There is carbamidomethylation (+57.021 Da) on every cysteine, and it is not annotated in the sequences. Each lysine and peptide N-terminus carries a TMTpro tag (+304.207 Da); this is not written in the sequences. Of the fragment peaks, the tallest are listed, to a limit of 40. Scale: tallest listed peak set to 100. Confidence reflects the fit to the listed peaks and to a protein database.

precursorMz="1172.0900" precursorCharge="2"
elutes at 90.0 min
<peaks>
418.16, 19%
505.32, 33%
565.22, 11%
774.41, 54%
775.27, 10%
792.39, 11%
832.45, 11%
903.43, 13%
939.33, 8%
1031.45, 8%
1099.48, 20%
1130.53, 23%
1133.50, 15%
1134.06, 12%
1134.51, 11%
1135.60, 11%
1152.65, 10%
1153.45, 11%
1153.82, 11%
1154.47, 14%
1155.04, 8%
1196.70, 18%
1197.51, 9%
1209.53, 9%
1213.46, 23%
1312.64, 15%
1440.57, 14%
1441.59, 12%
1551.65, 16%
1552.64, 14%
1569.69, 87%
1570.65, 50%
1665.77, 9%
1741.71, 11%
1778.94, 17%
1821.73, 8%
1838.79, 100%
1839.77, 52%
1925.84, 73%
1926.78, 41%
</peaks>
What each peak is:
1838.79: y15
1569.69: y12
1925.84: y16
774.41: b5
1839.77: y15 isotope
1570.65: y12 isotope
1926.78: y16 isotope
505.32: b2
1213.46: y9
1130.53: b8
1099.48: y8
418.16: b1
1778.94: b13
1551.65: b11
1312.64: y10
1440.57: y11
903.43: b6
1441.59: y11 isotope
1741.71: y14
565.22: y4
792.39: y6
775.27: b5 isotope
1665.77: b12
1031.45: b7
939.33: y7
1821.73: y15-NH3
Top candidate: LSPGDEQVNCFNINYLR - 99%
PTMs: only the fixed ones
Chemical formula: C96[13C]7H160N26[15N]2O32S
Theoretical neutral mass: 2342.1650 Da
Precursor mass error: +0.2 ppm
Bonds covered: 12 of 16
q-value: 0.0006
Precursor neutral mass: 2342.165 Da
Termini: one end was not made by the enzyme
Stretches of unproven order: G4-D5, N14-R17

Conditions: Species of origin: Macaca mulatta. Sample details: run type: fraction series; material: seminal fluid; mixed conditions: pre-THC, moderate THC, heavy THC and post-discontinuation samples plus pooled reference. Digestion protease: trypsin. For these measurements the instrument was Orbitrap Fusion. Fragment m/z values are accurate only to about 0.5.